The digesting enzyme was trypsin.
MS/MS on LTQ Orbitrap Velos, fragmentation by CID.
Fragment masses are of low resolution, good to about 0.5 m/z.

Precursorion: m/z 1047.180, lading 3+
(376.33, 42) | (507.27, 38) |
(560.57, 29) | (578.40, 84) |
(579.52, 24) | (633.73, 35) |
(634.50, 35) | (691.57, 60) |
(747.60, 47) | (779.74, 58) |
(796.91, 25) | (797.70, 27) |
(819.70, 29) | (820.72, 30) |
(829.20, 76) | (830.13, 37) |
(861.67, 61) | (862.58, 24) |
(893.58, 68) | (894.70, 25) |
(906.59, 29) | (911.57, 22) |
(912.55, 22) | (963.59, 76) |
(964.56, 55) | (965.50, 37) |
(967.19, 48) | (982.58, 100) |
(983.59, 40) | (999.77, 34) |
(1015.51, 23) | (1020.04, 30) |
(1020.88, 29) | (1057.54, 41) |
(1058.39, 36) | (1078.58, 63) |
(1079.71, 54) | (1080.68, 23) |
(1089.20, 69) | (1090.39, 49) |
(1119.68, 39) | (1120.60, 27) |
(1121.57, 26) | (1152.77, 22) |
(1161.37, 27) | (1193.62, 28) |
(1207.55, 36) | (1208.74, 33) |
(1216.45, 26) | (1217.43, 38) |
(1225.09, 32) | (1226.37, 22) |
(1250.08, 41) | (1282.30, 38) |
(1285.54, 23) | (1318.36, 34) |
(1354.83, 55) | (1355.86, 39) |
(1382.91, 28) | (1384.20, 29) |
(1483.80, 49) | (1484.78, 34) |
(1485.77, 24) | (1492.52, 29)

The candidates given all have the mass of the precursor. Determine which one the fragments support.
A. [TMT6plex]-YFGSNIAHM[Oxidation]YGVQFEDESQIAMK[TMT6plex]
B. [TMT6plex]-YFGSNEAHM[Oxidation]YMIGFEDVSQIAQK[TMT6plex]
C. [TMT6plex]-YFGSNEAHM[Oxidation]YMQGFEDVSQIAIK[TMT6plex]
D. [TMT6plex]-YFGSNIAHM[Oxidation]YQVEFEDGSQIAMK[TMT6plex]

Selected: D, [TMT6plex]-YFGSNIAHM[Oxidation]YQVEFEDGSQIAMK[TMT6plex]. Number of matched b and y ions: 15 for A, 5 for B, 4 for C and 24 for D.

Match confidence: 0.99
Explained peaks: 376.33 -> y1, 507.27 -> y2, 560.57 -> b8++, 578.40 -> y3, 579.52 -> y3 13C, 691.57 -> y4, 779.74 -> b11++, 819.70 -> y19+++ or y5, 829.20 -> b12++, 893.58 -> b13++, 906.59 -> y6, 911.57 -> b6, 963.59 -> y7, 964.56 -> y7 13C, 967.19 -> b14++, 982.58 -> b7, 983.59 -> b7 13C, 1078.58 -> y8, 1089.20 -> b16++, 1119.68 -> b8, 1120.60 -> b8 13C, 1161.37 -> b18++, 1207.55 -> y9, 1208.74 -> y9 13C, 1225.09 -> b19++, 1354.83 -> y10, 1355.86 -> y10 13C, 1382.91 -> b22++, 1483.80 -> y11, 1484.78 -> y11 13C